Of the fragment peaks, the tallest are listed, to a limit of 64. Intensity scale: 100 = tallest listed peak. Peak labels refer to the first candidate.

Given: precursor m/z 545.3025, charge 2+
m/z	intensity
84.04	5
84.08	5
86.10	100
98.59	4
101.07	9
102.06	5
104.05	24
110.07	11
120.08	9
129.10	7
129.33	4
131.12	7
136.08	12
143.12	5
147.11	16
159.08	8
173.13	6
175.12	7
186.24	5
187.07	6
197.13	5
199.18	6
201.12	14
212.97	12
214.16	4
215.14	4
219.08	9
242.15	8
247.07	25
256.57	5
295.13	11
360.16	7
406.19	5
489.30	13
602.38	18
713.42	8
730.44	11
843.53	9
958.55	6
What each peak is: 147.11: y(1), 489.30: y(4), 602.38: y(5), 730.44: y(6), 843.53: y(7), 958.55: y(8), 247.07: b(2), 360.16: b(3), 129.10: y(1)-H2O, 713.42: y(6)-NH3, 219.08: a(2), 197.13: internal LT-H2O, 214.16: internal IQ-CO, 215.14: internal LT, 242.15: internal IQ, 84.04: Q-NH3 immonium, 84.08: K-NH3 immonium, 86.10: L/I immonium, 101.07: Q immonium, 104.05: M immonium
Best candidate: MDIQLTQLK
Assignment confidence: almost certain
Mods: none | Calculated monoisotopic mass: 1088.5900 Da | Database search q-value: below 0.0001

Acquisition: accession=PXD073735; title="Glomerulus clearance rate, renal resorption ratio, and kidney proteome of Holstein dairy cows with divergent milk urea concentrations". The biological material was derived from Bos taurus. Experimental condition: strain: German Holstein; material: kidney cortex and medulla; medium: total mixed ration, 15% crude protein. The protein sample was treated with trypsin for digestion. Analysis was carried out on Q Exactive HF.